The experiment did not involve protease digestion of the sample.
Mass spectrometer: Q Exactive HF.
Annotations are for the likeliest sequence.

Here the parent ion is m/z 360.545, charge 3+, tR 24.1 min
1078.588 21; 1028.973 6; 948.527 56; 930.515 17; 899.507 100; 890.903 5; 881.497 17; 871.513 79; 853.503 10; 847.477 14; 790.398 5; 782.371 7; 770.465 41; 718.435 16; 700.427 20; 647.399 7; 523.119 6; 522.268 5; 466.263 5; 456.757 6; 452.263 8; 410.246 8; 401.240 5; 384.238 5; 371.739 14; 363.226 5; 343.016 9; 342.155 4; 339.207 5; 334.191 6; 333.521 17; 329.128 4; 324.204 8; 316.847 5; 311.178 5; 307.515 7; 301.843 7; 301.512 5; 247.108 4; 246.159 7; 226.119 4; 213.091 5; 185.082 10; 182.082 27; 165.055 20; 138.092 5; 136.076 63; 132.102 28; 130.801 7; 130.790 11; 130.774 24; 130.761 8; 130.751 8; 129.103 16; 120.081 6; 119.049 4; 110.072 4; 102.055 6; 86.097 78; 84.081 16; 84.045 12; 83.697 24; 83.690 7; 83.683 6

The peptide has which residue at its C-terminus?
Leucine or isoleucine, written L/I.

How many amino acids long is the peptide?
A total of 9 residues.

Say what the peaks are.
y1 +L: 132.102
b5: 647.399
b5^2+: 324.204
b6 +A: 718.435
b7 +E: 847.477
b8 +T: 948.527
b6-18: 700.427
b8-18: 930.515
immonium E-18: 84.045
immonium K-17: 84.081
immonium L/I: 86.097
immonium E: 102.055
immonium Y: 136.076

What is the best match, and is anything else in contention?
#1 RKYAKAETL (95%)

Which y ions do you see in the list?
y1.

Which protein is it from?
Nucleoporin SEH1 (SEH1L, Q96EE3), residues 207 to 215.